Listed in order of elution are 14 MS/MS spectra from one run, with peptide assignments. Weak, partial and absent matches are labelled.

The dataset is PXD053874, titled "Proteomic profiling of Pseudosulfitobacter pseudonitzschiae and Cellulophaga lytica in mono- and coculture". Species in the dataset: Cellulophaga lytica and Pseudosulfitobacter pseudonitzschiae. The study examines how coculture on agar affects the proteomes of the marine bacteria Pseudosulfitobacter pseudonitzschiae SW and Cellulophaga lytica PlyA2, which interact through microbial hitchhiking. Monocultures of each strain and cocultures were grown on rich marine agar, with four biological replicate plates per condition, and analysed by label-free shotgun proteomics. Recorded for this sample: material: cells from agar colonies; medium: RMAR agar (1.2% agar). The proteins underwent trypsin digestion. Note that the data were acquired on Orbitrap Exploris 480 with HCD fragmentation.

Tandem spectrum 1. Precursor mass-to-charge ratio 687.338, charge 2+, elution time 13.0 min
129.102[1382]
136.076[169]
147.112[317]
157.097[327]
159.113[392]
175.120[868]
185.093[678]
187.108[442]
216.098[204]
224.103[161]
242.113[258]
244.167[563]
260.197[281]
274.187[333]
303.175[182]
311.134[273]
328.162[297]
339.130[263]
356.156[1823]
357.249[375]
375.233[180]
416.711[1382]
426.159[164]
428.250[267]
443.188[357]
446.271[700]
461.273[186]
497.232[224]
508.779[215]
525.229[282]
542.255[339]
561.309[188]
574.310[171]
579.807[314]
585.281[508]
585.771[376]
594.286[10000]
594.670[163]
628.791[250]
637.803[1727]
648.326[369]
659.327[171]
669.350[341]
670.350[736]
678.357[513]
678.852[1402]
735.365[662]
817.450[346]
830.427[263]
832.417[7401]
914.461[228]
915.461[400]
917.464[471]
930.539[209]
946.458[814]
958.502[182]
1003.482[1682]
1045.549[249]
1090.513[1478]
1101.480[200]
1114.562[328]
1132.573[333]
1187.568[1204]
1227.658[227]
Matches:
* VSPSGNPSSDASIR - 99%
Annotation:
594.29: y12^2
832.42: y8
356.16: PSGN internal
637.80: y13^2
1003.48: y10
1090.51: y11
416.71: y8^2
1187.57: y12
175.12: y1
946.46: y9
446.27: y4
185.09: SP internal
735.37: y7
585.28: y12-H2O^2
187.11: b2
159.11: a2
585.77: y12-NH3^2
648.33: y6
542.26: b6
157.10: SP-CO internal
525.23: b6-NH3
242.11: PSG internal
628.79: y13-H2O^2
375.23: y3
224.10: PSG-H2O internal

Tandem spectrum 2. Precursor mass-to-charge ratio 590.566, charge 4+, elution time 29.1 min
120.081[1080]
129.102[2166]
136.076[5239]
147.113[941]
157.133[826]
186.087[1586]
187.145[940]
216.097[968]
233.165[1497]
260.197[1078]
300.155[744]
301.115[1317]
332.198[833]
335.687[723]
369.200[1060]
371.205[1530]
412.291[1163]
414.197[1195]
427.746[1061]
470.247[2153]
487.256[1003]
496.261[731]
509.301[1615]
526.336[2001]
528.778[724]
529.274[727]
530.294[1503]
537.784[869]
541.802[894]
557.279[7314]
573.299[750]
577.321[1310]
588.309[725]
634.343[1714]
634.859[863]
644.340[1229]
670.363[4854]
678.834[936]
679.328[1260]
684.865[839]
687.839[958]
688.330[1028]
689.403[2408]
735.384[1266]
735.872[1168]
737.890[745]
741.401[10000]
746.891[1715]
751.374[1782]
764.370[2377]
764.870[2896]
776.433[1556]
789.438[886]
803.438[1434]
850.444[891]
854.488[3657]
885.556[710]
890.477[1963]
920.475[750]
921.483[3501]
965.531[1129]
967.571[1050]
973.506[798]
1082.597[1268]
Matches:
* KGILNYSNTTNADLIAISTHGR - 99%
Annotation:
741.40: y7
557.28: y5
136.08: immonium Y
670.36: y6
854.49: y8
689.40: b6
470.25: y4
526.34: b5
890.48: b8
634.34: y12^2
186.09: NA internal
776.43: b7
371.21: y7^2
301.12: NAD internal
577.32: y11^2
1082.60: y10
735.38: y14^2
414.20: NADL internal
412.29: b4
427.75: y8^2
369.20: y3
967.57: y9
688.33: b13-NH3^2
487.26: b9-H2O^2
216.10: NT internal
687.84: b13-H2O^2
541.80: y10^2
537.78: b10-H2O^2
684.87: y13^2
973.51: b9-H2O
300.16: ADL internal
496.26: b9^2
335.69: y6^2

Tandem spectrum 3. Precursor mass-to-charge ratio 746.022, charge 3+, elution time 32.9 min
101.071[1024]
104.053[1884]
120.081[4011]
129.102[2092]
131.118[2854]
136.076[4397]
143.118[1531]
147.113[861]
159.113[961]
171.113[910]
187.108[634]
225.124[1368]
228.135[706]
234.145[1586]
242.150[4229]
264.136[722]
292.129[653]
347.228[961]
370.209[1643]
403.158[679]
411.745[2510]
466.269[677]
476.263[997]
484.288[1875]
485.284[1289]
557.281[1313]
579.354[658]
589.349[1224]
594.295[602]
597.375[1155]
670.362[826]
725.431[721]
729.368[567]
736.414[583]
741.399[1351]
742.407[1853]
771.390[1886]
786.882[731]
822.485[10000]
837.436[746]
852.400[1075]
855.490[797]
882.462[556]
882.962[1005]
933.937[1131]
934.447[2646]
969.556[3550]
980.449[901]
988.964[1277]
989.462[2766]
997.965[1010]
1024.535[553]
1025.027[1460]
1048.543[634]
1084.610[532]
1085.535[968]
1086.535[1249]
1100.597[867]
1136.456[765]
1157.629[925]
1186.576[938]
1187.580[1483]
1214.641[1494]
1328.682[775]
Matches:
* LQQYMDENGGMFPQLHISK - 99%
Annotation:
822.49: y7
136.08: immonium Y
242.15: b2
120.08: immonium F
969.56: y8
989.46: y17-NH3^2
411.75: y7^2
129.10: y1-H2O
104.05: immonium M
484.29: y4
370.21: b3
234.15: y2
1214.64: y11
225.12: b2-NH3
485.28: y8^2
988.96: y17-H2O^2
589.35: PQLHI internal
597.38: y5
933.94: y16^2
852.40: y15^2
101.07: immonium Q
997.97: y17^2
476.26: PQLH internal
347.23: y3
1157.63: y10
1100.60: y9
147.11: y1
1328.68: y12
1136.46: b10
786.88: y14^2
264.14: QY-CO internal
725.43: y6
579.35: y5-H2O
292.13: QY internal
729.37: y13^2

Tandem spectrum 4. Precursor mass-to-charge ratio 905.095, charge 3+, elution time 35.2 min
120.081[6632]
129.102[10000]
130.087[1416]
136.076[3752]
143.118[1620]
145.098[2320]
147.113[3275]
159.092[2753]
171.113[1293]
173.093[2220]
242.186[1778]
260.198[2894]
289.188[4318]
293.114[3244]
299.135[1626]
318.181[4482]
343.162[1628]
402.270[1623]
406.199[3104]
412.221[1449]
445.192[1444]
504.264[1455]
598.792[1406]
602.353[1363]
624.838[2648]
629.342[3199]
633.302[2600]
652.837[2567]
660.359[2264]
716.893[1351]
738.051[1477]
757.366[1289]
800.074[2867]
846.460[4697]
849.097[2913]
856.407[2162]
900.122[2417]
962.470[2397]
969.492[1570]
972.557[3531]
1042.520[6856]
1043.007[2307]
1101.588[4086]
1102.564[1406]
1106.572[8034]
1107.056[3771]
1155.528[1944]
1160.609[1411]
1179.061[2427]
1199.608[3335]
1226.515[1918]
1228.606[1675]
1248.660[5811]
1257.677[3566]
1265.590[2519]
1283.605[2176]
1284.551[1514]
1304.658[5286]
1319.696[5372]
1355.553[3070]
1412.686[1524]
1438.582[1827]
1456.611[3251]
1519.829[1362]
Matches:
* ATSTMEFSHYAETPSNISEEVIKAA - 90%
Annotation:
120.08: immonium F
846.46: y8
289.19: y3
136.08: immonium Y
1257.68: y12
1456.61: b13
629.34: y12^2
1355.55: b12
145.10: y3^2
173.09: b2
1226.52: b11
1438.58: b13-H2O
343.16: b4-H2O
299.14: PSN internal
402.27: y4
412.22: PSNI internal
445.19: SEEV internal
1160.61: y11

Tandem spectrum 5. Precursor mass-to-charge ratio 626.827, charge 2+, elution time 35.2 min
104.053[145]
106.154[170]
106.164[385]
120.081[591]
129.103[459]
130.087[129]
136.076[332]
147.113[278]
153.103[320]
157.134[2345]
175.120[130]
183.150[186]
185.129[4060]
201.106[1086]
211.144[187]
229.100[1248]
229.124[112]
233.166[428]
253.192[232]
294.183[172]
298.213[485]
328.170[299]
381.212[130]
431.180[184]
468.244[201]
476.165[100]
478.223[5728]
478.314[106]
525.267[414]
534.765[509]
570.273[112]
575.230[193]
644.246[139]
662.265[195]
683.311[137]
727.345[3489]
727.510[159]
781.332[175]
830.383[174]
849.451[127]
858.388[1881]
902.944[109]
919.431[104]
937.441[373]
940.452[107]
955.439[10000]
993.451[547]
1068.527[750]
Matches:
* AIIPMVCGSSFK - 90%
Annotation:
955.44: y9
478.22: y9^2
185.13: b2
727.35: y7
157.13: a2
858.39: y8
229.10: PM internal
201.11: PM-CO internal
1068.53: y10
120.08: immonium F
534.77: y10^2
298.21: b3
129.10: y1-H2O
525.27: y5
328.17: PMV internal
147.11: y1
468.24: y4
575.23: PMVCGS internal
211.14: IP internal
183.15: IP-CO internal
431.18: PMVC internal
294.18: y2
104.05: immonium M
381.21: y3
130.09: y1-NH3

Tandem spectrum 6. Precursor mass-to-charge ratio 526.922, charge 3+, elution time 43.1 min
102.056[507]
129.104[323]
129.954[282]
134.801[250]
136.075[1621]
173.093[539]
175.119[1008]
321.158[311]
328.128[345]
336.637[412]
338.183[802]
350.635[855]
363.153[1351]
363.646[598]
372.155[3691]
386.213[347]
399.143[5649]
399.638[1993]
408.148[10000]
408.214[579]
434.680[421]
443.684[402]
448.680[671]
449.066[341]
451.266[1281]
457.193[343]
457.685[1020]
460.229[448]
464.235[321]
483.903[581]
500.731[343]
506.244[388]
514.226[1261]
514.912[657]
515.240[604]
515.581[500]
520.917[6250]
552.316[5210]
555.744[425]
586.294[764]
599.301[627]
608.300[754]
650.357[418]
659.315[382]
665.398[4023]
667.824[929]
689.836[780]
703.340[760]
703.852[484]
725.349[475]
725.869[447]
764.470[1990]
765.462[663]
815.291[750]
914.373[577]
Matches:
* EAYGLQDVLTLYR with a calcium ion in place of two protons (+37.947 Da); the site is not settled - 90%
Annotation:
520.92: parent-H2O^3
552.32: y4
665.40: y5
764.47: y6
136.08: immonium Y
451.27: y3
175.12: y1
338.18: y2
689.84: y11^2
608.30: y10^2
815.29: b7
599.30: y10-H2O^2
173.09: a2
102.06: a1
725.35: y12^2
460.23: y11^3
321.16: y2-NH3

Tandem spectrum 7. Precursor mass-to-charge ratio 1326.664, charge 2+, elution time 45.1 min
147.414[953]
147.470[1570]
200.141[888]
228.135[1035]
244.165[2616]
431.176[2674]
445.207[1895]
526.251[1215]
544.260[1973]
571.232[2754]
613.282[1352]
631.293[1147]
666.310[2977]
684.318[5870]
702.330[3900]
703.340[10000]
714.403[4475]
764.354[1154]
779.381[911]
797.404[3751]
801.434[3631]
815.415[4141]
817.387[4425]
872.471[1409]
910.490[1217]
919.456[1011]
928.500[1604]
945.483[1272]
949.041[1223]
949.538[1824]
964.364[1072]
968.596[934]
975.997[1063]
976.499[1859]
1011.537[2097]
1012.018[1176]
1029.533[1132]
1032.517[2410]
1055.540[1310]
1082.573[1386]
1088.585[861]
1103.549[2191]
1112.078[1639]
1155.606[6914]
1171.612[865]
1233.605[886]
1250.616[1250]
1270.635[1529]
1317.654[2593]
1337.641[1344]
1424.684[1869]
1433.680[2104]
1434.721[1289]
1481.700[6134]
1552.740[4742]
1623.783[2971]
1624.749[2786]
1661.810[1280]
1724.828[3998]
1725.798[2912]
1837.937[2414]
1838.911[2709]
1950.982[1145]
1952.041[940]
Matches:
* SVEDLSAILTAAGSSFASKNPGSW[+31.9898]PK - 90%
Annotation:
703.34: y6
1481.70: y14
684.32: b7-H2O
1552.74: y15
817.39: y7
815.42: b8
1724.83: y17
702.33: b7
797.40: b8-H2O
1623.78: y16
431.18: b4
244.17: y2
1317.65: parent-H2O^2
1837.94: y18
1032.52: y9
1103.55: y10
544.26: b5
445.21: y3-NH3
1424.68: y13
976.50: y19^2 M+1
928.50: b9
1082.57: b11-H2O
613.28: b6-H2O
1337.64: y12
945.48: y8
1250.62: y11
910.49: b9-H2O
526.25: b5-H2O
631.29: b6
1950.98: y19
1029.53: b10
976.00: y19^2
919.46: y18^2
1233.61: y24^2
1171.61: b12

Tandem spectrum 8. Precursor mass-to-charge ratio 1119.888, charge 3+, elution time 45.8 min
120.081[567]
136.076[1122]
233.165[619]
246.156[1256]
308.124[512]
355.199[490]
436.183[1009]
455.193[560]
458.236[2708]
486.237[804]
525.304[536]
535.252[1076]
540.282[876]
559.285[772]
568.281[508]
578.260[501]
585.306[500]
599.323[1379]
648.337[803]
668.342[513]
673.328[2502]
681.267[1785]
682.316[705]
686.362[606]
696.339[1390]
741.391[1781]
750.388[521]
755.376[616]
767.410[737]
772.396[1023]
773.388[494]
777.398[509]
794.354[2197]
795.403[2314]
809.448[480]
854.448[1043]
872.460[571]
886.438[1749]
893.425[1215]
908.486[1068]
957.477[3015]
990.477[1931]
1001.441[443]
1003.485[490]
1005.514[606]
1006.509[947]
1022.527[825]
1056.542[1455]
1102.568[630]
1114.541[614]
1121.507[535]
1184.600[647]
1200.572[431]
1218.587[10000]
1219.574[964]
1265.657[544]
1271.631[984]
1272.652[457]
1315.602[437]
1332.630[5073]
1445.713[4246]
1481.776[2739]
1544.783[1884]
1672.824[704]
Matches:
* ASPVMLSSVM[+15.9949]VDYYGSATPLSQVANVNTPDAR selected as M+1 - 90%
Annotation:
957.48: y9
1481.78: y14
458.24: y4
673.33: y6
741.39: y14^2
886.44: y8
1056.54: y10
599.32: b6
246.16: y2
136.08: immonium Y
854.45: b9-H2O
772.40: y7
1271.63: y12
486.24: b5
559.29: y5
1184.60: y11
755.38: b8-H2O
686.36: b7
872.46: b9
525.30: PLSQV internal
668.34: b7-H2O
308.12: YGS internal
773.39: b8
355.20: b4

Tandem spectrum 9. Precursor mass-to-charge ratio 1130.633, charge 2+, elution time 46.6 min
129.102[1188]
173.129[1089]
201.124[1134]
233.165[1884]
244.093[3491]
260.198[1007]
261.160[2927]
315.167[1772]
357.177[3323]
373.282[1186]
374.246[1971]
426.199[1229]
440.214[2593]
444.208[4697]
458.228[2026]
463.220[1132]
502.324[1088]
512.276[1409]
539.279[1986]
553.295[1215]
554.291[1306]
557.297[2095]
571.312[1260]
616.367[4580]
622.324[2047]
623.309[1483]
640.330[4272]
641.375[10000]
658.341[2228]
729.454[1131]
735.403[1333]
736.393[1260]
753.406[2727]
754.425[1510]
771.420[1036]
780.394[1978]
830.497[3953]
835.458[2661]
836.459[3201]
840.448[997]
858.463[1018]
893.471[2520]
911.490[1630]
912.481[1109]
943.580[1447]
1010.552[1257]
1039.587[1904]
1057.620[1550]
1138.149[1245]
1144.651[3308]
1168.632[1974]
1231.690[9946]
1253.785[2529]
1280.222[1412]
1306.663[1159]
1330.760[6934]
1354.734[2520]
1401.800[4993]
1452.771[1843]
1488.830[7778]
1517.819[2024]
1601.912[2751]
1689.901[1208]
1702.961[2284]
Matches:
* TVNELTLSAVSSNITINELLK selected as M+1 - 99%
Annotation:
1231.69: y11
1488.83: y14
1330.76: y12
1401.80: y13
444.21: b4
616.37: y5
640.33: b6-H2O
830.50: y7
244.09: NE internal
357.18: NEL internal
1144.65: y10
1601.91: y15
753.41: b7-H2O
1702.96: y16
658.34: b6
557.30: b5
458.23: NELT internal
539.28: b5-H2O
315.17: b3
911.49: b9-H2O
1057.62: y9
943.58: y8
1010.55: b10-H2O
426.20: b4-H2O
129.10: y1-H2O
373.28: y3
201.12: b2
729.45: y6
173.13: a2
502.32: y4
771.42: b7
858.46: b8
260.20: y2
840.45: b8-H2O

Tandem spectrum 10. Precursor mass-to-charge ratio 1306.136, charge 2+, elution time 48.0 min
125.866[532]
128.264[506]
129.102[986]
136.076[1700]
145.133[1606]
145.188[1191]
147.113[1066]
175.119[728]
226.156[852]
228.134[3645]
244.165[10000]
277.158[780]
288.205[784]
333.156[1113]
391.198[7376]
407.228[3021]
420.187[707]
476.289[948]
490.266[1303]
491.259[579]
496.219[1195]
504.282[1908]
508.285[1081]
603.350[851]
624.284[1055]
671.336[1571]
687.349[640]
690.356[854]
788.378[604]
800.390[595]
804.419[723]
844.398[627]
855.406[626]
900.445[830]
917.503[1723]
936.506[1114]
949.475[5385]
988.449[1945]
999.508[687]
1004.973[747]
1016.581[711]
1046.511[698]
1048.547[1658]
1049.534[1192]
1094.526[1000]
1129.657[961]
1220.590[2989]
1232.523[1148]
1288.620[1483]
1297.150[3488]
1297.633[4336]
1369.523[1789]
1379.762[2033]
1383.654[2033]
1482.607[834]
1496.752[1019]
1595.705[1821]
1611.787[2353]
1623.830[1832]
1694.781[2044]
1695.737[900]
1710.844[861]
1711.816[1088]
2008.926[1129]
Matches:
* LNYIVSNIVLIDEDGMEYTYPK, carrying a sodium ion in place of a proton (+21.982 Da) at an undetermined site - 90%
Annotation:
244.17: y2
391.20: b3
1297.63: parent-NH3^2
228.13: b2
1297.15: parent-H2O^2
407.23: y3
1694.78: y14
1379.76: b12
988.45: y8
504.28: b4
1623.83: b14
1595.71: y13
1369.52: y11
917.50: b8
136.08: immonium Y
671.34: y5
490.27: y4-H2O
1232.52: y10
2008.93: y17
508.29: y4
147.11: y1
129.10: y1-H2O
1129.66: b10
476.29: a4
226.16: y2-H2O
603.35: b5
1482.61: y12
1004.97: y17^2
804.42: b7
1016.58: b9
800.39: y6
491.26: y4-NH3

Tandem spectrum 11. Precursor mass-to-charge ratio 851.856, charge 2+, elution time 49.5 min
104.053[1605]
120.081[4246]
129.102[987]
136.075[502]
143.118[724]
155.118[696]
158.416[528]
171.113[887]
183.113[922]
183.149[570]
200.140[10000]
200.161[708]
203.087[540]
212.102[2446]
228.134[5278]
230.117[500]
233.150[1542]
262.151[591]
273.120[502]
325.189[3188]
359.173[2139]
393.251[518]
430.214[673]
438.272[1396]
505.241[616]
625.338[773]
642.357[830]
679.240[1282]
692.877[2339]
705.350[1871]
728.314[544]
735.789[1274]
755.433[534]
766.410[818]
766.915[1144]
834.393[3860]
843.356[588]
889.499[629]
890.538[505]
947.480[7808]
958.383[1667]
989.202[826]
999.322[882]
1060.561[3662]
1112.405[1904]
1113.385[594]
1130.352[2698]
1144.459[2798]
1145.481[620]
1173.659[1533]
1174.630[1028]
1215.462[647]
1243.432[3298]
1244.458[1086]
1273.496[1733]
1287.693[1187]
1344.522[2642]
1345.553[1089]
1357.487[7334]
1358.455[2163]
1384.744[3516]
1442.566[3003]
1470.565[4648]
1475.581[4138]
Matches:
* NIMAEWDDDMNLIT plus a sodium ion in place of a proton (+21.982 Da), site not determined - 90%
Annotation:
200.14: a2
1357.49: b11
228.13: b2
1470.57: b12
1475.58: y12
1243.43: b10
1442.57: a12
1144.46: y9
1344.52: y11
359.17: b3
1112.41: b9
1273.50: y10
958.38: y8
104.05: immonium M
233.15: y2
430.21: b4
843.36: y7
728.31: y6
203.09: MA internal

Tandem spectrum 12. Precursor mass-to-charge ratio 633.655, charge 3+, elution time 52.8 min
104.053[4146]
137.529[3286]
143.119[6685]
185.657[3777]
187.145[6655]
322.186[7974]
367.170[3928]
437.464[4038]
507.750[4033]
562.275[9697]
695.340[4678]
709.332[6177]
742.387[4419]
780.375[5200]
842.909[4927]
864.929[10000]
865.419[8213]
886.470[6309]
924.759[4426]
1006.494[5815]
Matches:
* GIMNGIDAVILATGNDFR plus a sodium ion in place of a proton (+21.982 Da), site not determined - 40%
Annotation:
864.93: y16^2
322.19: y2
143.12: a2
709.33: y6
1006.49: b10
780.38: y7
742.39: y14^2
104.05: immonium M

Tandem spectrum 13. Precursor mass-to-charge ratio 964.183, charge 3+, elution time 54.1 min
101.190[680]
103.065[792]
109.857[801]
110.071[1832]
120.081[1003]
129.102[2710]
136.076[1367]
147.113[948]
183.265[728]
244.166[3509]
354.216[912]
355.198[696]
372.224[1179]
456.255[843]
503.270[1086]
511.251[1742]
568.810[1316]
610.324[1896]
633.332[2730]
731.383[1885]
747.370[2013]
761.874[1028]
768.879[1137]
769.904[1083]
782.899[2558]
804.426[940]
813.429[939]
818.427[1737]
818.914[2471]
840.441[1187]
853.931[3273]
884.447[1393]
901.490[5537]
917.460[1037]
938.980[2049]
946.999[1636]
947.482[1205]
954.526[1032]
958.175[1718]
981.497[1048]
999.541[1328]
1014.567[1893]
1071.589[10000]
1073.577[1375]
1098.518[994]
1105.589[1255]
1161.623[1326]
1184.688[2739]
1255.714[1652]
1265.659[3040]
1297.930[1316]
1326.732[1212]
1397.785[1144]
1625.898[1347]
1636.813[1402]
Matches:
* VN[-17.0265]GKEVYLIHEPMAAAIGIGLDIMQPK - 70%
Annotation:
1071.59: y10
901.49: y8
244.17: y2
853.93: b16^2
1265.66: b11
1184.69: y11
633.33: b11^2
129.10: y1-H2O
782.90: b14^2
938.98: b18^2
747.37: b13^2
610.32: b6
1014.57: y9
731.38: y6
110.07: immonium H
511.25: b5
818.43: b15^2
958.18: parent-H2O^3
1255.71: y12
884.45: y8-NH3
136.08: immonium Y
1625.90: y16
999.54: b9
568.81: b10^2
1326.73: y13
372.22: y3
1397.79: y14
503.27: y4
147.11: y1
804.43: y16-H2O^2
813.43: y16^2
354.22: y3-H2O
355.20: y3-NH3

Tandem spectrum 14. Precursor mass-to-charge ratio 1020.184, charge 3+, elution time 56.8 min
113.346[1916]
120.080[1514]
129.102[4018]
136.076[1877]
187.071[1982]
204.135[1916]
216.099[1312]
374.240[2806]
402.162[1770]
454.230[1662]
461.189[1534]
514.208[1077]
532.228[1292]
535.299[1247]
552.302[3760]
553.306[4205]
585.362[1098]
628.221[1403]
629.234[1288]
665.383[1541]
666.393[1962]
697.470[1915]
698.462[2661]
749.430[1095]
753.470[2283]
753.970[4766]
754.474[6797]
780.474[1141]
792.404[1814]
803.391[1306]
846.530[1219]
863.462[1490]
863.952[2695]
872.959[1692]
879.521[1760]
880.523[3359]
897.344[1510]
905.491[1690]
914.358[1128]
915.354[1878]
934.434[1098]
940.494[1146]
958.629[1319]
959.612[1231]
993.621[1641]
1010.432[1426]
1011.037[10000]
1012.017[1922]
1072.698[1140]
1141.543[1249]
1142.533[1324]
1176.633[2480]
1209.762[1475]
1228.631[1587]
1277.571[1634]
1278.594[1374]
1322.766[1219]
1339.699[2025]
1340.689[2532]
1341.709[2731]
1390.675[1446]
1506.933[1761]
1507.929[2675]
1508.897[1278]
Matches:
* FETNKLDWAMGELLAYGTLLQEGFGVR - 60%
Annotation:
1176.63: y11
1339.70: y12
136.08: immonium Y
792.40: y7
905.49: y8
120.08: immonium F
535.30: y5